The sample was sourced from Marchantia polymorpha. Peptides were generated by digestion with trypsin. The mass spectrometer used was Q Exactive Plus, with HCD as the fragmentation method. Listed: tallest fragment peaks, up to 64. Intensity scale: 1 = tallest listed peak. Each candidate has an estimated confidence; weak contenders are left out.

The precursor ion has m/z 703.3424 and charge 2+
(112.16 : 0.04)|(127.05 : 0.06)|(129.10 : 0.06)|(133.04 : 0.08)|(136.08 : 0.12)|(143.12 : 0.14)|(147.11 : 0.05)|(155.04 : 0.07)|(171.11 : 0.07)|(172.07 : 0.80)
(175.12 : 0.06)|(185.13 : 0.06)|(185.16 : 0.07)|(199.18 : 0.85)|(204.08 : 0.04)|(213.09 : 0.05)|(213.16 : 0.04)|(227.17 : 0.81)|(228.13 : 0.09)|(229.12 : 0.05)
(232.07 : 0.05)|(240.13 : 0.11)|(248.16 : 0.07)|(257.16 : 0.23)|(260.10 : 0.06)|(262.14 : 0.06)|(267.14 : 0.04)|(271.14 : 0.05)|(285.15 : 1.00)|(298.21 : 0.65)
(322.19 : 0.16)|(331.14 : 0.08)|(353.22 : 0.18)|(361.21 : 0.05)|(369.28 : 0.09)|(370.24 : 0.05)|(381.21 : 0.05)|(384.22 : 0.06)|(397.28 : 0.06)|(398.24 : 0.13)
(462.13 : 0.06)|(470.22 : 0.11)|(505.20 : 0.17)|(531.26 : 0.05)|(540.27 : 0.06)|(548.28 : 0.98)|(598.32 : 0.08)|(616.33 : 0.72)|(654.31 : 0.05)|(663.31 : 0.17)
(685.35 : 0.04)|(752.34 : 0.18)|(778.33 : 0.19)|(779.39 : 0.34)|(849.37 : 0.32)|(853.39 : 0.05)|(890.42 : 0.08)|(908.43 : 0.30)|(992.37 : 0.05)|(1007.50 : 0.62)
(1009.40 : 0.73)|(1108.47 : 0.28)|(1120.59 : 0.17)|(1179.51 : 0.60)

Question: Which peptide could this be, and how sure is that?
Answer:
#1 IIAVC[Carbamidomethyl]ADDPEFR, very strong, 99%

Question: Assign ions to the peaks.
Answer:
* 175.12 = y1
* 322.19 = y2
* 548.28 = y4
* 663.31 = y5
* 778.33 = y6
* 849.37 = y7
* 1009.40 = y8
* 505.20 = y8++
* 1108.47 = y9
* 1179.51 = y10
* 227.17 = b2
* 298.21 = b3
* 397.28 = b4
* 531.26 = y4-NH3
* 992.37 = y8-NH3
* 199.18 = a2
* 369.28 = a4
* 143.12 = int AV-CO
* 171.11 = int AV
* 185.13 = int IA
* 204.08 = int C[Carbamidomethyl]A-CO
* 213.09 = int DP
* 232.07 = int C[Carbamidomethyl]A
* 260.10 = int VC[Carbamidomethyl]
* 331.14 = int AVC[Carbamidomethyl]
* 462.13 = int C[Carbamidomethyl]ADD
* 133.04 = Imm-C(cam)

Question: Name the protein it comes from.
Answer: inorganic diphosphatase (AXG93_1913s1340, A0A176WL49), residues 267 to 278; it is shared, with other genes numbering 1.

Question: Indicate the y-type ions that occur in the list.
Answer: y1, y2, y4, y5, y6, y7, y8, y9 and y10.

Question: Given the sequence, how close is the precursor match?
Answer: Error in ppm: -0.4 (calculated m/z 703.3427).